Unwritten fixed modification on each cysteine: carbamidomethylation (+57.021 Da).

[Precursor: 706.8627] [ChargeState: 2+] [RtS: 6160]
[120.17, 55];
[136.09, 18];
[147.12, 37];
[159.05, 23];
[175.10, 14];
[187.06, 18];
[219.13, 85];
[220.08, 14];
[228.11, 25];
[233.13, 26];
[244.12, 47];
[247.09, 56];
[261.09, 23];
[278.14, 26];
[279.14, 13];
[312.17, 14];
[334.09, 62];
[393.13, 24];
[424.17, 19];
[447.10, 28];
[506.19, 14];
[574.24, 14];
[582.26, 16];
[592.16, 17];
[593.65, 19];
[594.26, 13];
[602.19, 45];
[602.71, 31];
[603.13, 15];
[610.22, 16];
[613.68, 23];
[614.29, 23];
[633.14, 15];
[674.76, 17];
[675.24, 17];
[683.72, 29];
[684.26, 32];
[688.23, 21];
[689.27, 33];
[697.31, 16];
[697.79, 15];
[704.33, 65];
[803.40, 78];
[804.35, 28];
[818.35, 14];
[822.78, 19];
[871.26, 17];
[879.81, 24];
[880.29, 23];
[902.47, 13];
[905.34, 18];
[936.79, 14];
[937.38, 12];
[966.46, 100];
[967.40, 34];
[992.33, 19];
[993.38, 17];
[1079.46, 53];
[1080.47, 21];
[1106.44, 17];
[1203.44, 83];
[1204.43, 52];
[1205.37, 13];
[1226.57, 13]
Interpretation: SVM[+15.9949]LYVAEM[+15.9949]IPK
Certainty: very high, 99%
Modified residues: oxidation on M3 and oxidation on M9 | Molecular formula: C63H105N13O19S2 | Theoretical neutral mass: 1411.7091 Da | Matched intensity: 40% | Bonds covered: 8 of 11 | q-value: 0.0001 | Neutral mass: 1411.711 Da | Order taken from the database: S1-V2, E8-I10
What each peak is: y8 966.46; y7 803.40; y6 704.33; b3 334.09; y9 1079.46; y2 244.12; y1 147.12; y8+i 967.40; y7+i 804.35; b4 447.10; a2 159.05; y10²⁺ 613.68; y9+i 1080.47; Y immonium 136.09; b2 187.06; b5-H2O 592.16; a5 582.26; b5 610.22; y5 633.14; parent-H2O²⁺ 697.79; y10 1226.57

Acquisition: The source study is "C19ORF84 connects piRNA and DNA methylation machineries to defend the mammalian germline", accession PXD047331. Taxonomy: Mus musculus. Enzyme: trypsin. Instrument: Orbitrap Fusion Lumos (fragmentation by HCD). The fragment scans are low resolution (about ±0.5 m/z).